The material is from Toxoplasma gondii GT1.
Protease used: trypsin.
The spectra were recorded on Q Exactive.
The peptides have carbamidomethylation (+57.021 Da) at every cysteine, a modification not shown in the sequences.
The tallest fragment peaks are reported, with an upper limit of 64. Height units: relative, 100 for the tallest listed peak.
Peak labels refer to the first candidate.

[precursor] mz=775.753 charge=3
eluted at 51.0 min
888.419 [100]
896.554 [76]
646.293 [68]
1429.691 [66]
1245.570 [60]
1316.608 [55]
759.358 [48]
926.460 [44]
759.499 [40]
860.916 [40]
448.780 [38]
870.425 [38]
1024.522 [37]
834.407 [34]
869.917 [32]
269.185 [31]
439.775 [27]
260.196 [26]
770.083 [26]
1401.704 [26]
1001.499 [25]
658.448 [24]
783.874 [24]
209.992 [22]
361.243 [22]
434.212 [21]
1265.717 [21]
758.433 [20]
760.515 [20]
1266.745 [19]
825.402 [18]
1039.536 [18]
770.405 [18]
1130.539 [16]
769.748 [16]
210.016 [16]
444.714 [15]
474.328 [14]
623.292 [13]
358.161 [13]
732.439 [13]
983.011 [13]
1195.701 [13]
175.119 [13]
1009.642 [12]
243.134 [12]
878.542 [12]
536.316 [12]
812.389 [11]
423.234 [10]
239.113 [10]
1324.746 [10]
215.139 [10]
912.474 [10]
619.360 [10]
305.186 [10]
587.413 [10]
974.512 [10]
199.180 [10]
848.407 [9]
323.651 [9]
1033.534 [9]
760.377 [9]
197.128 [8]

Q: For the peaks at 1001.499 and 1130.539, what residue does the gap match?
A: It works out to 129.040, which fits glutamate (E) (residue mass 129.043).

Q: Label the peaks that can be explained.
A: 197.128 int LT-H2O; 215.139 int LT; 239.113 int HT; 243.134 int IE; 260.196 y2; 323.651 b5 2+; 358.161 int DIE; 361.243 y3; 423.234 int AIHT; 434.212 b3; 439.775 y8-H2O 2+; 444.714 b7 2+; 448.780 y8 2+; 474.328 y4; 587.413 y5; 623.292 b10 2+; 646.293 b5; 658.448 y6; 759.499 y7; 769.748 precursor-H2O 3+; 770.083 precursor-NH3 3+; 783.874 b13 2+; 825.402 b14-H2O 2+; 834.407 b14 2+; 860.916 b15-H2O 2+; 869.917 b15 2+; 870.425 b15 2+ isotope; 878.542 y8-H2O; 888.419 b7; 896.554 y8; 926.460 b16 2+; 983.011 b17 2+; 1001.499 b8; 1009.642 y9; 1024.522 b18-H2O 2+; 1033.534 b18 2+; 1130.539 b9; 1195.701 y11; 1245.570 b10; 1316.608 b11; 1324.746 y12; 1401.704 a12; 1429.691 b12

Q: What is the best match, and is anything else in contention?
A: RYNPDIELEDAIHTAILTLK
P(correct): 99%

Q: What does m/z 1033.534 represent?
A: At m/z 1033.534: b18 2+, corresponding to the first 18 residues (RYNPDIELEDAIHTAILT), charge 2+.

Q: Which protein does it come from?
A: Proteasome subunit alpha type-2 (TGGT1_287210, A0A125YFE8), residues 178 to 197.

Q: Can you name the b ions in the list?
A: b3, b5, b7, b8, b9, b10, b11, b12, b13, b14, b15, b16, b17 and b18.

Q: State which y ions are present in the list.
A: y2, y3, y4, y5, y6, y7, y8, y9, y11 and y12.